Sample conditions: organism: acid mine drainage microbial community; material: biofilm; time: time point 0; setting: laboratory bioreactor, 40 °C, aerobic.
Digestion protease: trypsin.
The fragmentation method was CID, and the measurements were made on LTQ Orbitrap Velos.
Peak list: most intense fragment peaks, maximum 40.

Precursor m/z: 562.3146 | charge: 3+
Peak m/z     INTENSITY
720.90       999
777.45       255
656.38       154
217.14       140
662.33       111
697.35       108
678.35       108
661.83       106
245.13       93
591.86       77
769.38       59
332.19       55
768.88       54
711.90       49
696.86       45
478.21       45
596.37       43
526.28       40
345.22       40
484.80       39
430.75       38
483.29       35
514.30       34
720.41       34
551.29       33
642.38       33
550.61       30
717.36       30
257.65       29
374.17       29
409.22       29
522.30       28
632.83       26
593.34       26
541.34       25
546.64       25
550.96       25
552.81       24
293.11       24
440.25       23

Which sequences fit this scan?
1) MLEQ[+0.9840]TLAIVKPDAVR	almost certain

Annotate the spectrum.
720.90,y13++
777.45,y14++
656.38,y12++
217.14,a2
245.13,b2
591.86,y11++
711.90,y13-H2O++
345.22,y3
484.80,y9++
374.17,b3
541.34,y10++
440.25,int(VKPD)